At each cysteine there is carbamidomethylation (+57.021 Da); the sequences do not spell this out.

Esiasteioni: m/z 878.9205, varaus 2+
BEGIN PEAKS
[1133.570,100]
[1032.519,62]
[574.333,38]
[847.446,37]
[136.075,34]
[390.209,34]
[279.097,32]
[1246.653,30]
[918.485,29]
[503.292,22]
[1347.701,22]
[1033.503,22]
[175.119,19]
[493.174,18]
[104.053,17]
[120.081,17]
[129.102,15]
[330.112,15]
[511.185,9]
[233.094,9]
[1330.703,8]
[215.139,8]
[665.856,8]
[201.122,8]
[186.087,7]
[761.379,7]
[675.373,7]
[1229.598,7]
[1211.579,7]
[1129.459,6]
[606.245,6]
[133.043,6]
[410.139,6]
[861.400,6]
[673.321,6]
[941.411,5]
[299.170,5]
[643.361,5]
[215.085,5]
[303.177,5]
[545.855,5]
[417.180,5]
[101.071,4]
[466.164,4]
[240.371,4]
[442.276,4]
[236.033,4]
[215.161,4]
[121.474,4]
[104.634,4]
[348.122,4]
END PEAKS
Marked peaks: 101.071 (imm. Q); 104.053 (imm. M); 133.043 (imm. C(cam)); 136.075 (imm. Y); 175.119 (y1); 186.087 (int(NA)); 201.122 (int(LS)); 215.085 (int(MT-H2O)); 215.139 (int(TL)); 233.094 (int(MT)); 279.097 (b2); 303.177 (y2); 330.112 (int(DMT-H2O)); 348.122 (int(DMT)); 390.209 (y3); 410.139 (b3); 493.174 (b4-H2O); 503.292 (y4); 511.185 (b4); 574.333 (y5); 847.446 (y7); 918.485 (y8); 1032.519 (y9); 1133.570 (y10); 1246.653 (y11); 1347.701 (y12)
Match: YDMTLTNACIALSQR (confidence 99%)
Modified residues: only the fixed ones; Matched intensity: 77%; Bonds covered: 12 of 14; Source protein: Leukotriene A-4 hydrolase (LTA4H, P09960); Protein positions: 461-475; Taxon: Homo sapiens; Neutral mass: 1755.826 Da

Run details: Sampled organism(s): Homo sapiens. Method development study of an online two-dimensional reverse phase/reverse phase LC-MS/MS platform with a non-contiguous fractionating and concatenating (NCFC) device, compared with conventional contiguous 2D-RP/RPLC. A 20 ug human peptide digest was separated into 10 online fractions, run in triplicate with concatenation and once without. Peptides were fragmented with HCD.